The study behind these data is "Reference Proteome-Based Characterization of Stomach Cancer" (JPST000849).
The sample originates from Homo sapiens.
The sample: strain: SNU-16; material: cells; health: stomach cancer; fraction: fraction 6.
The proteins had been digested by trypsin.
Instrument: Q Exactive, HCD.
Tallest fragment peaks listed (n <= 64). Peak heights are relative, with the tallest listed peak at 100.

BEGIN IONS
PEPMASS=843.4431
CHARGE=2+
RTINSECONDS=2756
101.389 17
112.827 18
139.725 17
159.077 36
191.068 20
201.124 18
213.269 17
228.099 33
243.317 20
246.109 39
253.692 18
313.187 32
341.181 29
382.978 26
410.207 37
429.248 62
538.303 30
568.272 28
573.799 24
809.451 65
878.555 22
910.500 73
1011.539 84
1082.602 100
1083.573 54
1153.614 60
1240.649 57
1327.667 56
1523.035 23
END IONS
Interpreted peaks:
538.303	y4
809.451	y7
910.500	y8
1011.539	y9
1082.602	y10
1153.614	y11
1240.649	y12
1327.667	y13
159.077	b2
246.109	b3
228.099	b3-18
341.181	b4-18
201.124	int SL
Proposed sequence: SASLSSAATTGLTTQQR(+6.02)
Confidence: secure
PTMs: a heavy SILAC label on R17; Intensity explained: 61%; Protein: Dual E2 ubiquitin-conjugating enzyme/E3 ubiquitin-protein ligase BIRC6 (BIRC6, Q9NR09); Location: 3740-3756; Taxon: Homo sapiens